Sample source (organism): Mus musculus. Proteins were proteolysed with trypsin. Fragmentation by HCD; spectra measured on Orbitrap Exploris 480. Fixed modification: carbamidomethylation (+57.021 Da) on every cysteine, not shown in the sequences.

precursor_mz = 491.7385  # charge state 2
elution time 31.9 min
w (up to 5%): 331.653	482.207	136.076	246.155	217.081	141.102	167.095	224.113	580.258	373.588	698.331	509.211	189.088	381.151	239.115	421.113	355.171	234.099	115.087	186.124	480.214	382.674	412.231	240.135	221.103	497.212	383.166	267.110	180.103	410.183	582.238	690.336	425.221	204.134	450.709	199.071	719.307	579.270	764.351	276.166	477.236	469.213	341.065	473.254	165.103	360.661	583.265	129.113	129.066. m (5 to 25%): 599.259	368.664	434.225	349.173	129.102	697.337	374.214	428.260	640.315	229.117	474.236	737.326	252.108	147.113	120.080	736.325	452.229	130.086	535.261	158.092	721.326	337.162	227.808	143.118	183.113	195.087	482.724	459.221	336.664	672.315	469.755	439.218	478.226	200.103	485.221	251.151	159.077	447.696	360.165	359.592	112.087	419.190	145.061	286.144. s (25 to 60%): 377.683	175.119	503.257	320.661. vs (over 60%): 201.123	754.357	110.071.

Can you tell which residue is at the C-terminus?
R, that is, arginine.

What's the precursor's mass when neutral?
981.462 Da, calculated as (m/z − 1.00728) × 2.

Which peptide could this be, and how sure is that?
1) DLGGHEQAR	0.99

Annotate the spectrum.
y1: 175.119
y2: 246.155
y3: 374.214
y4: 503.257
y5: 640.315
y5^2: 320.661
y6: 697.337
y6^2: 349.173
y7: 754.357
y7^2: 377.683
y8^2: 434.225
b2: 229.117
b5: 480.214
b7: 737.326
y1-NH3: 158.092
y8-H2O^2: 425.221
b7-H2O: 719.307
a2: 201.123
internal-GH: 195.087
internal-QA: 200.103
internal-HE-CO: 239.115
internal-GGH: 252.108
internal-HE: 267.110
internal-GGHE: 381.151
imm H: 110.071
imm R-NH3: 112.087
imm R: 129.113

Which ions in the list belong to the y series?
y1, y2, y3, y4, y5, y6, y7 and y8.

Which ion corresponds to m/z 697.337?
The peak at m/z 697.337 belongs to y6, i.e. the last 6 residues (GHEQAR), charge 1+.